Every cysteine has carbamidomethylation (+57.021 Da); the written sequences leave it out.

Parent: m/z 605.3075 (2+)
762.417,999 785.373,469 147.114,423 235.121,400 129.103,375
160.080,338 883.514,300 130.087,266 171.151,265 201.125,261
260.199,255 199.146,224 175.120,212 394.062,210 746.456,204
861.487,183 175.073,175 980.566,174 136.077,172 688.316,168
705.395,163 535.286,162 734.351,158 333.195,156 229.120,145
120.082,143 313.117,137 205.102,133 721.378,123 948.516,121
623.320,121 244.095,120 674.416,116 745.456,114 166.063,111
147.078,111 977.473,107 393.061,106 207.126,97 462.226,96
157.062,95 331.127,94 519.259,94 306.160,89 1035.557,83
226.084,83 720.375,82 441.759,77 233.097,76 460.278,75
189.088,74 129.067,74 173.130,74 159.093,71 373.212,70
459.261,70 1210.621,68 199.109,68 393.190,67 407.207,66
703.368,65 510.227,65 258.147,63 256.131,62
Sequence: SSSSVGGLSVSSR
How sure: 99%
PTMs: none | Error: +0.6 ppm | Protein's organism: Homo sapiens | Measured neutral mass: 1208.600 Da | Stretches of unproven order: G7-L8, S9-S12
Fragment matches:
147.08 → a2
157.06 → b2-H2O
175.07 → b2
175.12 → y1
244.10 → b3-H2O
258.15 → int. GLS
331.13 → b4-H2O
535.29 → y5
705.40 → y7
762.42 → y8
861.49 → y9
948.52 → y10
1035.56 → y11

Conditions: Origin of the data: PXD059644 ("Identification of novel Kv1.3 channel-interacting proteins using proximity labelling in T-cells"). Derived from Homo sapiens. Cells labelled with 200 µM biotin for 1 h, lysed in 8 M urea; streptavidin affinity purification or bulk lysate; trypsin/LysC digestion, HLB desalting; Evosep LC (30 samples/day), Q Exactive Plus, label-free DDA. The sample: strain: Jurkat clone E6-1; material: cells; medium: RPMI-1640 with 10% FBS. The proteins had been digested by trypsin. Peaks come from MaxQuant's processed lists, in which most multiply charged fragments are given as 1+.